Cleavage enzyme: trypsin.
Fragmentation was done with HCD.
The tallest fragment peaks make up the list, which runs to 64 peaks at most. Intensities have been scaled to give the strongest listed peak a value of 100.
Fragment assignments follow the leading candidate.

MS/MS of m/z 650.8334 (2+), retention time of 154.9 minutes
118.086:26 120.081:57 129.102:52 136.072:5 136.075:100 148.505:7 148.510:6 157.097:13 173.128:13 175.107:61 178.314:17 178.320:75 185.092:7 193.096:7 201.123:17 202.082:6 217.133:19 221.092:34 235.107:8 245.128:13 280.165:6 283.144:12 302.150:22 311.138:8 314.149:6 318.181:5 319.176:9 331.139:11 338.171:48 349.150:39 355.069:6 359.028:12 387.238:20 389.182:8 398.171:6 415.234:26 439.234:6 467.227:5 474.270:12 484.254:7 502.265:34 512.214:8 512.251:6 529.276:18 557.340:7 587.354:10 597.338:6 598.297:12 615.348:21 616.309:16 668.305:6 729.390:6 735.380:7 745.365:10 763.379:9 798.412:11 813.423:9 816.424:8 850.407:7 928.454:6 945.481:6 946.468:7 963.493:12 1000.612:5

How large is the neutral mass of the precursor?
Subtract 1.00728 from the m/z and multiply the result by 2: 1299.652 Da.

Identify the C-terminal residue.
Valine, written V.

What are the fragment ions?
118.09 (y1); 120.08 (imm(F)); 136.08 (imm(Y)); 157.10 (y2-H2O); 173.13 (a2); 175.11 (y2); 185.09 (internal-SP); 193.10 (internal-YG-CO); 201.12 (b2); 202.08 (internal-NS); 217.13 (internal-PF-CO); 221.09 (internal-YG); 235.11 (internal-SF); 245.13 (internal-PF); 280.17 (b3-H2O); 283.14 (internal-FY-CO); 302.15 (internal-PFG); 311.14 (internal-FY); 318.18 (internal-FGL); 331.14 (internal-NSF-H2O); 338.17 (y3); 349.15 (internal-NSF); 389.18 (internal-SPFG); 398.17 (internal-SFY); 415.23 (internal-PFGL); 467.23 (y4-H2O); 474.27 (a5); 484.25 (b5-H2O); 502.27 (b5); 512.21 (internal-NSFY); 529.28 (internal-PFGLN); 587.35 (a6); 597.34 (b6-H2O); 615.35 (b6); 616.31 (internal-PFGLNS); 668.31 (y6-H2O); 729.39 (b7); 798.41 (b8-H2O); 816.42 (b8); 945.48 (b9-H2O); 946.47 (b9-NH3); 963.49 (b9)

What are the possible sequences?
#1 ISPFGLNSFYGV [near certain]

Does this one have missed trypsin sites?
No missed cleavages.

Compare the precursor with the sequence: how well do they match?
Error +1.8 ppm vs. calculated m/z 650.8322.

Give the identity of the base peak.
The ion at m/z 136.075 is imm(Y), corresponding to the immonium ion of tyrosine.